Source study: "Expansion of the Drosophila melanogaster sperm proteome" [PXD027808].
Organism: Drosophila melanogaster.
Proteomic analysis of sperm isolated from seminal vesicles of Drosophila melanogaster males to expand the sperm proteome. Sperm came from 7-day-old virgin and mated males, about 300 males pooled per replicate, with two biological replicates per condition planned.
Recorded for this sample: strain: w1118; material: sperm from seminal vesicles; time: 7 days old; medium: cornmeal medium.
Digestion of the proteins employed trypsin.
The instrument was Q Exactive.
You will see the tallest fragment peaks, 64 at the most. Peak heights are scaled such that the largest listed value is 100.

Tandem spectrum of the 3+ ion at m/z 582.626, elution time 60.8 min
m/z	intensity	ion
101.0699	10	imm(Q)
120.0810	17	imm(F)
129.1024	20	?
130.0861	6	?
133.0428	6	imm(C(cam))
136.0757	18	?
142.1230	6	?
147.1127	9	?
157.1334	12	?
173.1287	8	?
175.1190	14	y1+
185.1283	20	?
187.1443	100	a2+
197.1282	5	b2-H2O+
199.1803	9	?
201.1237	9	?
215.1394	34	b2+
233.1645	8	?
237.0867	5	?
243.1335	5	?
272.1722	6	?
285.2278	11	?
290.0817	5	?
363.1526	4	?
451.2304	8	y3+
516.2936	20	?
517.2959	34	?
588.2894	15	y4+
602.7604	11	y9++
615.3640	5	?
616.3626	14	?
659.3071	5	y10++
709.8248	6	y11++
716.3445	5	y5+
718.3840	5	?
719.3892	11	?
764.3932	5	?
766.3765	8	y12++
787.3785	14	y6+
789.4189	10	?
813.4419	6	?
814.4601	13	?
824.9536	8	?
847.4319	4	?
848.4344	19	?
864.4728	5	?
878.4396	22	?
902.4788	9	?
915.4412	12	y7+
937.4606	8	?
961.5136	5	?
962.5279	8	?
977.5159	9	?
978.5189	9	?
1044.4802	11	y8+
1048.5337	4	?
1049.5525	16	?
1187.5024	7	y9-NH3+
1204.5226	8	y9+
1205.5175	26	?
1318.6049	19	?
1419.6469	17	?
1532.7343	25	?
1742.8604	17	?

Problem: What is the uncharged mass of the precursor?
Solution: 1744.856 Da [(m/z − 1.00728) × 3].

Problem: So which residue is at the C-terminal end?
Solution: Arginine (R).

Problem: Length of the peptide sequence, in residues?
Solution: The peptide has 14 residues.

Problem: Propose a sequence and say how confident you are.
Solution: TILTIC(+57.02)EQAQHFER
Est. probability: 0.99

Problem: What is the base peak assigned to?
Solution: That peak, m/z 187.1443, is a2+: the first 2 residues (TI), charge 1+, minus CO.

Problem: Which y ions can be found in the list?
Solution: y1, y3, y4, y5, y6, y7, y8, y9, y10, y11 and y12.

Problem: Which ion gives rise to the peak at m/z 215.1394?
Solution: m/z: 215.1394 | Ion: b2+ | Description: the first 2 residues (TI), charge 1+